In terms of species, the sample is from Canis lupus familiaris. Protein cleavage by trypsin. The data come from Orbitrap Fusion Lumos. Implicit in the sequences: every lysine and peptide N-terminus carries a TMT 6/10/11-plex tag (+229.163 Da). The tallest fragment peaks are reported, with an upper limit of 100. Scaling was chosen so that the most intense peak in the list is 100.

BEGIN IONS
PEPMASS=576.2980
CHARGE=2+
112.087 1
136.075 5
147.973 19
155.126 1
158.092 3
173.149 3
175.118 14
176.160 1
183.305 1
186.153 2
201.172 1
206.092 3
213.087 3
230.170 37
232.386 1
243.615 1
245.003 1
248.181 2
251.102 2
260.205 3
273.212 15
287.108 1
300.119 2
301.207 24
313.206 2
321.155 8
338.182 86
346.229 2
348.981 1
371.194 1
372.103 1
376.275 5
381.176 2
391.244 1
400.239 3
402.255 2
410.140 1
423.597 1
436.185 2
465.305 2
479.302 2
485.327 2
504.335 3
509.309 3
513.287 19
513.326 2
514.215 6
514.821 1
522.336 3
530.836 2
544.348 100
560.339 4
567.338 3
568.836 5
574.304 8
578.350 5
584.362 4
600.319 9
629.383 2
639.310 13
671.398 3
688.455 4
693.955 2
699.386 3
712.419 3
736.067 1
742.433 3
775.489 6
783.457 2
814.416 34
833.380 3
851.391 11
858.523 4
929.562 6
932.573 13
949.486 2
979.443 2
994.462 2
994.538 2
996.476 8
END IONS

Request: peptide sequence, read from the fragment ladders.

The precursor ion (m/z 576.2980, charge 2+) has a neutral mass of 1150.581 Da.

y ions in order from the C-terminus, measured from water plus a proton (19.018):
y1 175.118: +156.100 = R
y2 338.182: +163.064 = Y
y ion 639.310: +301.128 = a gap (residues unknown)
y ion 851.391: +212.081 = a gap, perhaps D + P
Difference between MH+ and the last y ion: 300.20 = A with the terminal +229.16

We read the b series from the N-terminus, starting from a proton (1.007):
b1 301.207: +300.200 = A with the terminal +229.16
b3 513.287: +212.080 = a gap, perhaps D + P
b4 600.319: +87.032 = S
b5 699.386: +99.067 = V
b6 814.416: +115.030 = D
MH+ minus water minus the last b ion: 319.16 = a gap, perhaps R + Y

So far the sequence reads A<gap 212.080>SVDYR, with masses in place of the unread parts.

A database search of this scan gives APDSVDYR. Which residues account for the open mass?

The gap of 212.080 is PD, calculated 212.080.
Calculated mass 1150.582 Da; observed 1150.581 Da.

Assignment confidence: 99%
Fragment annotation:
* 112.087 = imm R-NH3
* 136.075 = imm Y
* 158.092 = y1-NH3
* 175.118 = y1
* 213.087 = internal-PD
* 230.170 = cleaved tag
* 273.212 = a1
* 300.119 = internal-PDS
* 301.207 = b1
* 321.155 = y2-NH3
* 338.182 = y2
* 436.185 = y3-NH3
* 513.287 = b3
* 514.215 = internal-PDSVD
* 600.319 = b4
* 639.310 = y5
* 699.386 = b5
* 814.416 = b6
* 833.380 = y7-H2O
* 851.391 = y7